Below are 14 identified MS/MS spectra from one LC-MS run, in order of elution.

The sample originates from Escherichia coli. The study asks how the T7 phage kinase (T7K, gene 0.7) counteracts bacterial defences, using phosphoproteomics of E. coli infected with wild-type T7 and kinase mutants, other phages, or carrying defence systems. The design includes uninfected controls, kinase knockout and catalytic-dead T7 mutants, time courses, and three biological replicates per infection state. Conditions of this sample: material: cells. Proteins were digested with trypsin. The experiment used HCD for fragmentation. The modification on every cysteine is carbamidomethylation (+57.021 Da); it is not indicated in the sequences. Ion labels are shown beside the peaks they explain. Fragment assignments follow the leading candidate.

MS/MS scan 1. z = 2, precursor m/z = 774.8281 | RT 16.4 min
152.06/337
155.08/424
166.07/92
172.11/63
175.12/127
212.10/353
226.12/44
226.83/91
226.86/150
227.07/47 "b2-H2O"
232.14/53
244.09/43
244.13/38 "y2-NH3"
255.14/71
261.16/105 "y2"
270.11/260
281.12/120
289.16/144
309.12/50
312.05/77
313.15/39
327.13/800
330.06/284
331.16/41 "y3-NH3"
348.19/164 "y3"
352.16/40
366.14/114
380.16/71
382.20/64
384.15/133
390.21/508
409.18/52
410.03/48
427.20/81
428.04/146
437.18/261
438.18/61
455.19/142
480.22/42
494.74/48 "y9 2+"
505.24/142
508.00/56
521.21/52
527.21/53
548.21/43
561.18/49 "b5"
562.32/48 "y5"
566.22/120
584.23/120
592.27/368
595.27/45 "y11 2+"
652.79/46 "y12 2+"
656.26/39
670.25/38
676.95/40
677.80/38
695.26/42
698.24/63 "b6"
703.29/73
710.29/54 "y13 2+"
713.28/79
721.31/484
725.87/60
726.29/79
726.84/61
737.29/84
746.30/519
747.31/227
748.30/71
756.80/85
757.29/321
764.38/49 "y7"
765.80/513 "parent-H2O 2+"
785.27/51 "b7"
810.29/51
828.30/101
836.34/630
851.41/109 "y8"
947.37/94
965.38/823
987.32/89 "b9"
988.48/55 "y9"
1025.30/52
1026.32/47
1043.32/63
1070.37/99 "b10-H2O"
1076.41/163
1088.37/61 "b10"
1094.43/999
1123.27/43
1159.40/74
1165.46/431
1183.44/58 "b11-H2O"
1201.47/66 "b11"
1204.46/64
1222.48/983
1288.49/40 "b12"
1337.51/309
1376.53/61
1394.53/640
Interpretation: (ac)-SDDNSHSSDTISNK 0.90
Theoretical neutral mass: 1547.6336 Da; Explained intensity: 12%

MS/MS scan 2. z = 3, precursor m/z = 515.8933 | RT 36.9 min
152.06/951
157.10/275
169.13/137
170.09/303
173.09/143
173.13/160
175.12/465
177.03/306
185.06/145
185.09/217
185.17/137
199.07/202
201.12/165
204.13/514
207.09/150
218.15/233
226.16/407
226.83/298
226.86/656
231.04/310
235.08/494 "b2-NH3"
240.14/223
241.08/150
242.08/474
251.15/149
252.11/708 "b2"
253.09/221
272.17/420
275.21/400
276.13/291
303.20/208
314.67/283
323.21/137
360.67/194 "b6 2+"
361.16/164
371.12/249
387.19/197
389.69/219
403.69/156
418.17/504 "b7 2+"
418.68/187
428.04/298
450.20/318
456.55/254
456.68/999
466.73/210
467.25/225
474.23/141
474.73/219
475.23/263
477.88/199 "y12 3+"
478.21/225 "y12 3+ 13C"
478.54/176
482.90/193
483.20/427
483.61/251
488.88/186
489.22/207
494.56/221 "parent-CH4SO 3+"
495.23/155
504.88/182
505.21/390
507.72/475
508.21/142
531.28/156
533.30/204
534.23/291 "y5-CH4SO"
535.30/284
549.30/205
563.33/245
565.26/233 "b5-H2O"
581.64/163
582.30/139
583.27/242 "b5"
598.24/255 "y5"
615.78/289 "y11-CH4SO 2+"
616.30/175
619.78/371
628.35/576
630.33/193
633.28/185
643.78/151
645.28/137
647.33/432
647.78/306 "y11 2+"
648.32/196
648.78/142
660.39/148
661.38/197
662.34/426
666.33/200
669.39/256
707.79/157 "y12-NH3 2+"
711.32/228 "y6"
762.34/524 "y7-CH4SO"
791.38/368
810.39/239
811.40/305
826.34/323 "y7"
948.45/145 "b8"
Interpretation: NHMSLHDLCSGM(ox)K 0.90
Theoretical neutral mass: 1544.6534 Da; Explained intensity: 20%

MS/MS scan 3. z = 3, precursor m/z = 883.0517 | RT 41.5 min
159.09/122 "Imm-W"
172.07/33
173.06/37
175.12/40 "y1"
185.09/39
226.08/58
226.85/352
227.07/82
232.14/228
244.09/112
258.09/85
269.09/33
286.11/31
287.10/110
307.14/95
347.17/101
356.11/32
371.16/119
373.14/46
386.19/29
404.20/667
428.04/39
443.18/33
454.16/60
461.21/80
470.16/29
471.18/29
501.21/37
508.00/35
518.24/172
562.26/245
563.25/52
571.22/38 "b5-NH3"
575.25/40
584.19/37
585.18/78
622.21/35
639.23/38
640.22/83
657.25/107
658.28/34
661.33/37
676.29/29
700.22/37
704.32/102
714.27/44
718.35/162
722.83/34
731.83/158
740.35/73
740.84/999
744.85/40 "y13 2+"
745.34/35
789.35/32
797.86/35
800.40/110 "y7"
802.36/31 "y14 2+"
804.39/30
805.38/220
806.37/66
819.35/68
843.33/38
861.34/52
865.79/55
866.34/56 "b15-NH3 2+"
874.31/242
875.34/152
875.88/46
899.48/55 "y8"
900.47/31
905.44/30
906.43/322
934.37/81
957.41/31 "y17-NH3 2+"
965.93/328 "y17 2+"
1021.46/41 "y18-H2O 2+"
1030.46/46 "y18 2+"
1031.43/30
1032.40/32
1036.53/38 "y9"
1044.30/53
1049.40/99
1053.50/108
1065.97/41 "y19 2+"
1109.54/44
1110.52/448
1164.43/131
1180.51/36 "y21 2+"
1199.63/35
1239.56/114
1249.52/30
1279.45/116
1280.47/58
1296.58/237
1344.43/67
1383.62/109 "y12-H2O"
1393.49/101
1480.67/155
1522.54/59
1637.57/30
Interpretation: WTDNAEPTEDSSDYHVTTSQHAR 0.90
Theoretical neutral mass: 2646.1219 Da; Explained intensity: 12%

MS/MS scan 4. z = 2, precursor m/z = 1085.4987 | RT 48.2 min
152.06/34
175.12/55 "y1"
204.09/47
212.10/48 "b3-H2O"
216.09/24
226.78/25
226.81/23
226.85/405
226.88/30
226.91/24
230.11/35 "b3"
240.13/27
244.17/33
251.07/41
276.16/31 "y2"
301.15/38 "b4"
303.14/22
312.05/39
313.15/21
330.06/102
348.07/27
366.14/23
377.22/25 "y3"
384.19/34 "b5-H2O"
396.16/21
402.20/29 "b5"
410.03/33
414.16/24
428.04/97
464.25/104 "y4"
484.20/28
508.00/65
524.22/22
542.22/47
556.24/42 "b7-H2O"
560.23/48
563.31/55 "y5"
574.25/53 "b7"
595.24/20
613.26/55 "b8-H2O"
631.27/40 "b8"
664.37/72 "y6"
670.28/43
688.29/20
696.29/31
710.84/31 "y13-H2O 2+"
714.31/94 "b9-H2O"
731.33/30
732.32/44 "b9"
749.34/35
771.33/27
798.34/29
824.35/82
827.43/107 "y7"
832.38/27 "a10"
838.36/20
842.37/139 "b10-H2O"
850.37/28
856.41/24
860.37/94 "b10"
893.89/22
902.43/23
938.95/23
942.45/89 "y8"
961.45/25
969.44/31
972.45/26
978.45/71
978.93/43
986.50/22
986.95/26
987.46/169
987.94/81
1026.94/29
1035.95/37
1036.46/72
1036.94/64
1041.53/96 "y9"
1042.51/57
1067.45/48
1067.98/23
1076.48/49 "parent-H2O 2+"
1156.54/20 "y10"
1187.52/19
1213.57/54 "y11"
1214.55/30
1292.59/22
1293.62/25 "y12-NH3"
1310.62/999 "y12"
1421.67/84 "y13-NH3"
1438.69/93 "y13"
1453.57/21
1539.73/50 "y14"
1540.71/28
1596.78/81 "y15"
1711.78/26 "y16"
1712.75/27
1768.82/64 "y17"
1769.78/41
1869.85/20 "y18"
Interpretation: ATGATGDGTQPGDVDYTVSTTR 0.99
Theoretical neutral mass: 2168.9822 Da; Explained intensity: 52%

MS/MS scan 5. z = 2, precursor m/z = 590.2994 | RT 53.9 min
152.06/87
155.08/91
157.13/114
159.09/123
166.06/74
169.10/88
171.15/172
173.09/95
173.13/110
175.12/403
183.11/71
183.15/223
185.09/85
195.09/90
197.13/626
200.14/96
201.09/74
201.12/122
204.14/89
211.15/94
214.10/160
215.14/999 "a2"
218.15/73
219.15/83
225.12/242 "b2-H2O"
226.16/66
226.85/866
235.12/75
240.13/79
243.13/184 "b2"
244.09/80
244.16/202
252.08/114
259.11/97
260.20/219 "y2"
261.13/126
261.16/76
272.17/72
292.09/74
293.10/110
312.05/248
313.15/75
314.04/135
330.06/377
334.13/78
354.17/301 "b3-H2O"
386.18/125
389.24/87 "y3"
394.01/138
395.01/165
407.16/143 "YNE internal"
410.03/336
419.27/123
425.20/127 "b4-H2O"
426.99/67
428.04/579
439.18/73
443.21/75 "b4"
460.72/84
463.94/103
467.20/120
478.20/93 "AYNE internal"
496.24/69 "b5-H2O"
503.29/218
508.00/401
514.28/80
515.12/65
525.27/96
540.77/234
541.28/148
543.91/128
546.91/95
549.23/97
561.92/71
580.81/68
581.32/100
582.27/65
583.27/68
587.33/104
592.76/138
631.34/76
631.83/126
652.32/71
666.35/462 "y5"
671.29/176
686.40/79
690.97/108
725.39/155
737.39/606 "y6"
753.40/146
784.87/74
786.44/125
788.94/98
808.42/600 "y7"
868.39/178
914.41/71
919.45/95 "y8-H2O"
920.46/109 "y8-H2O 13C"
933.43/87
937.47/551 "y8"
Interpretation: EIEAAYNELK 0.99
Theoretical neutral mass: 1178.5819 Da; Explained intensity: 30%

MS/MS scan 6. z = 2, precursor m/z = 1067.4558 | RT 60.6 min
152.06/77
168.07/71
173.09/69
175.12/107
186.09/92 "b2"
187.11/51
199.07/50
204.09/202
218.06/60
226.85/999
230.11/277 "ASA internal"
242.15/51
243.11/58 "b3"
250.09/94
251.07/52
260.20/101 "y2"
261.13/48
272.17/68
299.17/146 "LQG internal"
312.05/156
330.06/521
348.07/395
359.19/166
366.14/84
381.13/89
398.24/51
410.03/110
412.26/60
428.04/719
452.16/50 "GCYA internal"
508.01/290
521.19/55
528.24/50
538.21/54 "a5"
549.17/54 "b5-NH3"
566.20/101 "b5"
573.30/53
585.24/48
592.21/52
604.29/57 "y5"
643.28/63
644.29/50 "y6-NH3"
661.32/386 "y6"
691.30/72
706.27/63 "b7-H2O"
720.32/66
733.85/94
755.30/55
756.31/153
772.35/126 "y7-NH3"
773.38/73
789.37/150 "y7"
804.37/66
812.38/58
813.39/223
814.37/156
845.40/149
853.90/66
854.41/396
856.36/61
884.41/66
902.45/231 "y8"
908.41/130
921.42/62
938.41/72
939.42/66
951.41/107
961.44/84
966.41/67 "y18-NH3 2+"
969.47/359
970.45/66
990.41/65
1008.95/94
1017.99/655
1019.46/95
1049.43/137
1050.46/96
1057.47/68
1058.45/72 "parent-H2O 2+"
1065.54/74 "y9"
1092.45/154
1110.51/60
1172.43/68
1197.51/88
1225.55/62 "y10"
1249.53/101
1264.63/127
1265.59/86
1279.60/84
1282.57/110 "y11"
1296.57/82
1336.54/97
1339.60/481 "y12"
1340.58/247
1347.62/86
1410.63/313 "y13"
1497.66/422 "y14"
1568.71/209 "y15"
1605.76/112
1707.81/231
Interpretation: GQGCYASAGGCYLQGNDDLK 0.99
Theoretical neutral mass: 2132.8892 Da; Explained intensity: 27%

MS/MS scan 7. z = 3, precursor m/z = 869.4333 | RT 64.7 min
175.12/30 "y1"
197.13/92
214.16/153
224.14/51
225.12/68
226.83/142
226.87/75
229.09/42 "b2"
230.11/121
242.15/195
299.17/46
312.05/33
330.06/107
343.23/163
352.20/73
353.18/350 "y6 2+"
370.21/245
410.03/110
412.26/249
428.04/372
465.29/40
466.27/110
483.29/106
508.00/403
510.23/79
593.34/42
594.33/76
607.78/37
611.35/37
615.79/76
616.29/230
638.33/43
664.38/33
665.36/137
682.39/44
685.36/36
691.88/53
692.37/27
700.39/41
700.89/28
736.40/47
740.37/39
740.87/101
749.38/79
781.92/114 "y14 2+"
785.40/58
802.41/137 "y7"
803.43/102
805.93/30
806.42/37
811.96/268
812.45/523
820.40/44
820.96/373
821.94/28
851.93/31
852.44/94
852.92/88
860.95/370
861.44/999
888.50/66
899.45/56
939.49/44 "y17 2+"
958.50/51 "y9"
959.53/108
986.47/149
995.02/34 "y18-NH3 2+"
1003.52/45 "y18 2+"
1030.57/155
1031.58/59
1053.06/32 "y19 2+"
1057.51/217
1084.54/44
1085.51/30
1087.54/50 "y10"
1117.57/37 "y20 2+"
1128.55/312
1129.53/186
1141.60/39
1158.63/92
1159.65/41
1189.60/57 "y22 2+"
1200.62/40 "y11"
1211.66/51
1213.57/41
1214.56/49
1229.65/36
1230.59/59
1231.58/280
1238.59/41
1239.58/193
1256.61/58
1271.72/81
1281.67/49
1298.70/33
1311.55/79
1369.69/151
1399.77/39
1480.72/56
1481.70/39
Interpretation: NNGSEVQSLDPHKIEGVPESNISR 0.90
Theoretical neutral mass: 2605.2732 Da; Explained intensity: 9%

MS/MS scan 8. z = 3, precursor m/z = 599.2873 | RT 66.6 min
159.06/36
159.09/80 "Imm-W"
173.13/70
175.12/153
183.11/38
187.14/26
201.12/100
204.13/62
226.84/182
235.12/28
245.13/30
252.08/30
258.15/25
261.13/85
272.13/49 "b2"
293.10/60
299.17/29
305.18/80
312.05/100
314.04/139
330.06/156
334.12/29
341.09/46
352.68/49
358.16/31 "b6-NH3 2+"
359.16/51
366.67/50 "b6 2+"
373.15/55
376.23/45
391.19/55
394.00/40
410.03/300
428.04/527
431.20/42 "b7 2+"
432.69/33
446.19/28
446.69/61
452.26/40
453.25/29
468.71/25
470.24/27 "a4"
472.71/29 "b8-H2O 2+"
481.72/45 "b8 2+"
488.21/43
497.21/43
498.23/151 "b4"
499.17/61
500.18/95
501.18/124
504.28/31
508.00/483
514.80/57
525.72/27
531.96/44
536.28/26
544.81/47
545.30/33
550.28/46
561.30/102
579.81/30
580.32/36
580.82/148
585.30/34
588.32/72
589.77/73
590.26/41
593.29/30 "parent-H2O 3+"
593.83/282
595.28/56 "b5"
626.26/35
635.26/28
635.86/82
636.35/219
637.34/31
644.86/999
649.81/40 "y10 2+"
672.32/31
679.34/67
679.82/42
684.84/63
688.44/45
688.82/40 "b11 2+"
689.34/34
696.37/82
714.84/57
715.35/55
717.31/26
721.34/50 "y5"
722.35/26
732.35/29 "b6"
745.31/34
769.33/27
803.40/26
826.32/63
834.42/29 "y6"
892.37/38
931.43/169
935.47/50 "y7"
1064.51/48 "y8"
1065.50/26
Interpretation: RDPEPHETLWDCIK 0.90
Theoretical neutral mass: 1794.8359 Da; Explained intensity: 11%

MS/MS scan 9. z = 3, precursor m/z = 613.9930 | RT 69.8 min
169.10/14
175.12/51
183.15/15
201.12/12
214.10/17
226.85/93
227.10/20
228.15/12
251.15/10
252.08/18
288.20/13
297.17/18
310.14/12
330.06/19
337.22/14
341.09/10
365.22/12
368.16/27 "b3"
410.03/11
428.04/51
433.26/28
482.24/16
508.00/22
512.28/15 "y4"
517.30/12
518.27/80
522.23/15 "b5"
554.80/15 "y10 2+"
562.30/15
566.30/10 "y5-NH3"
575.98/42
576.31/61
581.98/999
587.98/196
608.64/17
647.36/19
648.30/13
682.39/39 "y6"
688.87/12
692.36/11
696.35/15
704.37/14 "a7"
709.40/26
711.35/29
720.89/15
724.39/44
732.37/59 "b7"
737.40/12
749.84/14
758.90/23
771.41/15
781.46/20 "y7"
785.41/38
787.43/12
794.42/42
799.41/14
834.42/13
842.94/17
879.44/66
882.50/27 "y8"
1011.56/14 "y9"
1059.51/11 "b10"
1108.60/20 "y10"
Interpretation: TEHPGPLPETVVAHLDK 0.90
Theoretical neutral mass: 1838.9527 Da; Explained intensity: 11%

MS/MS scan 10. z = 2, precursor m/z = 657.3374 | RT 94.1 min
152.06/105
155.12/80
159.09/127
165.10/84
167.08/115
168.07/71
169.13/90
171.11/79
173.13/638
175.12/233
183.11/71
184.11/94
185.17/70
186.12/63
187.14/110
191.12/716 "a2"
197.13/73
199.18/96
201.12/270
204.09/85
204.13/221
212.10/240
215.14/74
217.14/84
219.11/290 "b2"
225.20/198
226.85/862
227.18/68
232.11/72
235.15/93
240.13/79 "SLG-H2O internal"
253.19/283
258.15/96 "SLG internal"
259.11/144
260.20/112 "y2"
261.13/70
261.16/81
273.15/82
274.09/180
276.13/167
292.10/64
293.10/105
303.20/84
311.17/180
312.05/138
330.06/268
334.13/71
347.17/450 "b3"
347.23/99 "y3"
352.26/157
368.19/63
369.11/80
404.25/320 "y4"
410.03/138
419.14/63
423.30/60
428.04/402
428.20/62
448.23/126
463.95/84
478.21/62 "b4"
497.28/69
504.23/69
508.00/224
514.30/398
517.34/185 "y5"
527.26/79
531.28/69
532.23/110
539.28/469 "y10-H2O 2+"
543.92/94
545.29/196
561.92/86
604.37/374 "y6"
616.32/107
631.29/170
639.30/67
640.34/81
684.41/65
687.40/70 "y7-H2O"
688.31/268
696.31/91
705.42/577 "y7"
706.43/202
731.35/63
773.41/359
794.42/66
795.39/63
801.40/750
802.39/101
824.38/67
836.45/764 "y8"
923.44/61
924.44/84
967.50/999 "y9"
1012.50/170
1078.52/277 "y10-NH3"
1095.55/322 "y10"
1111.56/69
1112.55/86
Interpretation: AFQMMTSLGSLK 0.99
Theoretical neutral mass: 1312.6519 Da; Explained intensity: 34%

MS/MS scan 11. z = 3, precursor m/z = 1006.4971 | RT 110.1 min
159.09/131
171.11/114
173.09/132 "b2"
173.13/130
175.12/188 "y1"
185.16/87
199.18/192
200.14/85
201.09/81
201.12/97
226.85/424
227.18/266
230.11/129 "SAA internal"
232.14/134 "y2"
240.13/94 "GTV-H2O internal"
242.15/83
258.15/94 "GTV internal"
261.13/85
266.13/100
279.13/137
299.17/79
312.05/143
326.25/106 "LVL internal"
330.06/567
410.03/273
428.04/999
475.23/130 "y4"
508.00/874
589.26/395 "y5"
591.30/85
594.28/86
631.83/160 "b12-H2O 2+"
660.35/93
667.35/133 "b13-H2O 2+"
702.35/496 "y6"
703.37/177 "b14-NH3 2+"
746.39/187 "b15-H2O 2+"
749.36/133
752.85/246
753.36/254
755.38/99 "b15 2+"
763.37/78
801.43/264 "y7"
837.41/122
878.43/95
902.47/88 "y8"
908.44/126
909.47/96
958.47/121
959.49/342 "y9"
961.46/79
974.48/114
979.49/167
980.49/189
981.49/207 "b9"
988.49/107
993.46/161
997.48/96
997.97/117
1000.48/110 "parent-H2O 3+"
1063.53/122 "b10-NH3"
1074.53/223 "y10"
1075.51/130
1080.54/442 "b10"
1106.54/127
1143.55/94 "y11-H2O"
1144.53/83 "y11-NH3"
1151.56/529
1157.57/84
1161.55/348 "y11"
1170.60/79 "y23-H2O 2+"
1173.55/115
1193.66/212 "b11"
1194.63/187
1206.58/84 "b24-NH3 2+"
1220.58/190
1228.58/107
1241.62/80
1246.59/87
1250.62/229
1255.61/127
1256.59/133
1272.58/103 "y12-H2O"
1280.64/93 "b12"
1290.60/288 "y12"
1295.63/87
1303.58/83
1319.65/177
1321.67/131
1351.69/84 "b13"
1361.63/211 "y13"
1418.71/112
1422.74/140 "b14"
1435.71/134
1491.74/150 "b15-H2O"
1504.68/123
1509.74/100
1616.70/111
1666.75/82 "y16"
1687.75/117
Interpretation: TAIMENAHLVLSAASFAESDGTVINNEGR 0.99
Theoretical neutral mass: 3016.4560 Da; Explained intensity: 38%

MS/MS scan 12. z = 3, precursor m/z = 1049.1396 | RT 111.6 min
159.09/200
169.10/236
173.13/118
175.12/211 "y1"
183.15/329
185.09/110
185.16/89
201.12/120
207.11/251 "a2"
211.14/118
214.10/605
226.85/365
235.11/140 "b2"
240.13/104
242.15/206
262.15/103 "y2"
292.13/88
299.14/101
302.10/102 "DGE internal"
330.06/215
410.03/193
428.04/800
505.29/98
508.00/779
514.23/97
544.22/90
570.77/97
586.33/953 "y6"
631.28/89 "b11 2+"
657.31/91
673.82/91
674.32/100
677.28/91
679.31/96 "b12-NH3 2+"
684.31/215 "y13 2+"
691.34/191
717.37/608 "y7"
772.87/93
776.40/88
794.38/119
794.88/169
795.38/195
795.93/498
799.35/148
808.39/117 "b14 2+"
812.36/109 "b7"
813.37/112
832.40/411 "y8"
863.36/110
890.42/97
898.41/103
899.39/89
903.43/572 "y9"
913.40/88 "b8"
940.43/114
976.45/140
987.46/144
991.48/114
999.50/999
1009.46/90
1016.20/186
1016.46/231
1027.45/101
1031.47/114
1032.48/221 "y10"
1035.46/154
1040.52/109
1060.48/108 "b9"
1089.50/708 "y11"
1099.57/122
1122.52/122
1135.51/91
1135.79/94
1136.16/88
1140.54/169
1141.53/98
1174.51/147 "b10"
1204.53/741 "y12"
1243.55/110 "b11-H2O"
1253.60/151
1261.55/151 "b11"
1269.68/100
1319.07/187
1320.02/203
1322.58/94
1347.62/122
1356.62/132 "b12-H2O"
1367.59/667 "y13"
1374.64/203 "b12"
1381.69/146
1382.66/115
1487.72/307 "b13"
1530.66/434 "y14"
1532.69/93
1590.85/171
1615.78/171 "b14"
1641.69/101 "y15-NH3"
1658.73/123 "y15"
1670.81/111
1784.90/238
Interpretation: YAPDEVHTFNSLLQYYDGEADMPGGLSR 0.90
Theoretical neutral mass: 3144.4135 Da; Explained intensity: 40%

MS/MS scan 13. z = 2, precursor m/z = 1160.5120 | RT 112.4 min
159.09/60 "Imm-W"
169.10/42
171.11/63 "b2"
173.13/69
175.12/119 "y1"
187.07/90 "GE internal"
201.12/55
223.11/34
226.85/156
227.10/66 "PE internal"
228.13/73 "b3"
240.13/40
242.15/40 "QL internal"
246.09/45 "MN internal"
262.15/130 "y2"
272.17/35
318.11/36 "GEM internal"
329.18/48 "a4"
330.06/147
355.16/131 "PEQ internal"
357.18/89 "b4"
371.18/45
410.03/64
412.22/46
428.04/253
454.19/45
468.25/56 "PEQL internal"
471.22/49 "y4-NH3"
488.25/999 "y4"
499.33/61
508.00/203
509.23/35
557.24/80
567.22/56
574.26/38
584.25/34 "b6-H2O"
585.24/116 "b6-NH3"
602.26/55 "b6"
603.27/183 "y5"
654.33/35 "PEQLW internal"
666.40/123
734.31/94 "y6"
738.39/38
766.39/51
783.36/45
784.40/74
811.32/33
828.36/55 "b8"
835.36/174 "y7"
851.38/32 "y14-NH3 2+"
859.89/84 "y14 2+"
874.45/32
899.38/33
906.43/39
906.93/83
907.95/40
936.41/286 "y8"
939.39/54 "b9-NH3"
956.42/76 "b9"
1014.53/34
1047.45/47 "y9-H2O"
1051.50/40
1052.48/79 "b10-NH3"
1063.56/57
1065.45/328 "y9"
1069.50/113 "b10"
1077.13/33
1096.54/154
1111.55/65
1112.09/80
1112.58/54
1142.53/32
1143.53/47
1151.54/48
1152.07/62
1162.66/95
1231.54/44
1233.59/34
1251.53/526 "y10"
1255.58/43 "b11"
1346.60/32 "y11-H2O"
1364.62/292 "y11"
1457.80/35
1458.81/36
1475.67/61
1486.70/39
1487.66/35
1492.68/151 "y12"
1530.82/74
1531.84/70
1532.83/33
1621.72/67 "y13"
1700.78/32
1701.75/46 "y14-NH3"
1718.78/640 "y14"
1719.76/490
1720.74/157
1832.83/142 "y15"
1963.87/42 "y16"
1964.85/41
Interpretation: GLGEMNPEQLWETTMDPESR 0.99
Theoretical neutral mass: 2319.0147 Da; Explained intensity: 59%

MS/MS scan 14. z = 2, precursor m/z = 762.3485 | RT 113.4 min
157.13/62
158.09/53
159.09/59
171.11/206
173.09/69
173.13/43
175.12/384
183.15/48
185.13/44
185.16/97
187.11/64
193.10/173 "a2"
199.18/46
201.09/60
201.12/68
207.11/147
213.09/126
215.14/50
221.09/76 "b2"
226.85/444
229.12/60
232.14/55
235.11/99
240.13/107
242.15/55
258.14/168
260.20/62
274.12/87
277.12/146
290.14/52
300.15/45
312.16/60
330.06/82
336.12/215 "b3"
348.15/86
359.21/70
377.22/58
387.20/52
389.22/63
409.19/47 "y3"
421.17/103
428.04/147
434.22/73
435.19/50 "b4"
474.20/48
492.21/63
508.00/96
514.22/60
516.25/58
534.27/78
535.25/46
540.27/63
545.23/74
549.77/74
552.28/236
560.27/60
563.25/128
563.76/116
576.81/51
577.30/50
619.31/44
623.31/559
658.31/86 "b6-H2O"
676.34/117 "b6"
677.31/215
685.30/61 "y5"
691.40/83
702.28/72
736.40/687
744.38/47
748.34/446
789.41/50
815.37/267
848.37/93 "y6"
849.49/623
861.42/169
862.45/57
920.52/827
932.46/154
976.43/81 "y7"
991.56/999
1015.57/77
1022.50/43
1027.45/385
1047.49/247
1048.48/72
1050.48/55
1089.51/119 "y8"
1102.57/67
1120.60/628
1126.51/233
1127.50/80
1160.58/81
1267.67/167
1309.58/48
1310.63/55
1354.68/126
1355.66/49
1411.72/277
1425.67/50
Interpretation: GYDVLQYFEMMK 0.90
Theoretical neutral mass: 1522.6836 Da; Explained intensity: 8%
Another precursor seems to contribute: IGSFEAALLAYVDR [z=2] - b2 171.11, y1 175.12, b3 258.14, y2 290.14, y3 389.22, y4 552.28, y5 623.31, y6 736.40, b8 789.41, y7 849.49, y8 920.52, y9 991.56, y10 1120.60, y11 1267.67, y13 1411.72